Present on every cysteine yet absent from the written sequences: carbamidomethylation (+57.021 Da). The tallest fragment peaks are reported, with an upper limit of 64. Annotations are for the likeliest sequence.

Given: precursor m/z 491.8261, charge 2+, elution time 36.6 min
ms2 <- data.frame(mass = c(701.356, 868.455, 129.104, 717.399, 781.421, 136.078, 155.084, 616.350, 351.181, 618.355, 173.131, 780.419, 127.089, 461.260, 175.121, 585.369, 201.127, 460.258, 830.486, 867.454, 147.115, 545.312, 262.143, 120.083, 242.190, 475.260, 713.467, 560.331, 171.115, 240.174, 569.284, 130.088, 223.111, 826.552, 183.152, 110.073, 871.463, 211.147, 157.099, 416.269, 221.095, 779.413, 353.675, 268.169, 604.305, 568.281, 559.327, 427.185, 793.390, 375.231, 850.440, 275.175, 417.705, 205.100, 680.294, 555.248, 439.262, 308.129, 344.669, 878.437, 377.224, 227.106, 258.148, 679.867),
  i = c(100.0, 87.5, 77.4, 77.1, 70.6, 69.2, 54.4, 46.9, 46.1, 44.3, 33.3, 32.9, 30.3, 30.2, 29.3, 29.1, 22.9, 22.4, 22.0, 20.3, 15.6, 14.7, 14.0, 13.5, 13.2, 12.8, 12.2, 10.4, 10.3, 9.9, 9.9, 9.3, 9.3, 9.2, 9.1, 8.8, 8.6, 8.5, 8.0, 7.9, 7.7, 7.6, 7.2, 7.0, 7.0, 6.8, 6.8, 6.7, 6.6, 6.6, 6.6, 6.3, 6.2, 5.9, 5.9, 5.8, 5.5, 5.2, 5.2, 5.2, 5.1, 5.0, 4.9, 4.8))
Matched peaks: 147.115 y1, 262.143 y2, 375.231 y3, 585.369 y5, 713.467 y6, 826.552 y7, 157.099 b2, 130.088 y1-17, 129.104 a2, 242.190 a3
Top candidate: GVIKPIIDK
Chance of being right: 0.90
Modified residues: none | Elemental formula: C46H83N11O12 | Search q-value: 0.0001 | Order taken from the database: G1-V2, P5-I6
Likely co-fragmented peptide: GPITAEIQR, 2+, precursor 492.78. Ions: 155.084 b2, 175.121 y1, 268.169 b3, 416.269 y3, 545.312 y4, 616.350 y5, 717.399 y6, 830.486 y7

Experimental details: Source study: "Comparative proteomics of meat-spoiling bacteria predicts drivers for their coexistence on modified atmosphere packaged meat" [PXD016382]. Recorded for this sample: material: bacterial cells; medium: meat simulation medium; time: exponential growth phase. Digested with trypsin. Instrument: Q Exactive HF-X (fragmentation by HCD).